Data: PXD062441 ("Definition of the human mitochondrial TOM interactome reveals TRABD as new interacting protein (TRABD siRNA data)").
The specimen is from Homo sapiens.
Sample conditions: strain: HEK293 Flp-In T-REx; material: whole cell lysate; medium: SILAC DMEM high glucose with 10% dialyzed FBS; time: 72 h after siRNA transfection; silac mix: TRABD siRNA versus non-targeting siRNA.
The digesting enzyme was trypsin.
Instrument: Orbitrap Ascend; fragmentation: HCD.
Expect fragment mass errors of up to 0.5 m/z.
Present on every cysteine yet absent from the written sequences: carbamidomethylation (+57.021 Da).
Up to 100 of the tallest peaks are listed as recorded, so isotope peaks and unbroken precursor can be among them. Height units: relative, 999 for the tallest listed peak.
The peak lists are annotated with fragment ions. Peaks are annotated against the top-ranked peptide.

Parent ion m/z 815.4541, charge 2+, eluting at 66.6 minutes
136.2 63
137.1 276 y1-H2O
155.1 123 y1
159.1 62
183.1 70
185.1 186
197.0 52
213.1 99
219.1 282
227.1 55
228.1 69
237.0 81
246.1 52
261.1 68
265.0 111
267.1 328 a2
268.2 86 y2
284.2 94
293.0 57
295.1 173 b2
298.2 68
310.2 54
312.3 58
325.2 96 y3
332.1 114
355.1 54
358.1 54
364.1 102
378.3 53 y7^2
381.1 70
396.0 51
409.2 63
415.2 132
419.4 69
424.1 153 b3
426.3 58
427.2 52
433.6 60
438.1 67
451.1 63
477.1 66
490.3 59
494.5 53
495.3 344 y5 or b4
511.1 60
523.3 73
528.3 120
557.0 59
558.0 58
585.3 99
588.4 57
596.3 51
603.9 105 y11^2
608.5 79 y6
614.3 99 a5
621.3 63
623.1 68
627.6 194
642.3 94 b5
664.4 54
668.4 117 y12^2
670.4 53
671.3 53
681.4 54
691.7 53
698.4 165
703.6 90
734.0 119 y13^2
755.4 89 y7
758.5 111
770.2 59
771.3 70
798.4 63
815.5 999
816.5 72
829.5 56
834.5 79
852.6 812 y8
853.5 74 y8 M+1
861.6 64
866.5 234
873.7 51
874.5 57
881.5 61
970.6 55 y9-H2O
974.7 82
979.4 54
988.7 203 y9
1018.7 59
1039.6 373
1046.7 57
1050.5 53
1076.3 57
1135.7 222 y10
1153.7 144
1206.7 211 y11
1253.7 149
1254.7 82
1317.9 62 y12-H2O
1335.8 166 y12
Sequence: YMEAFK(+8.01)PFLGIGLK(+8.01) (0.99)
Modifications: a heavy SILAC label on K6 and a heavy SILAC label on K14 | Formula: C67[13C]12H120N12[15N]4O18S | Share of listed intensity explained: 36% | Backbone bonds with an ion: 11 of 13 | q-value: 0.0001 | Precursor neutral mass: 1628.894 Da | Residues the ladder does not order: L9-I11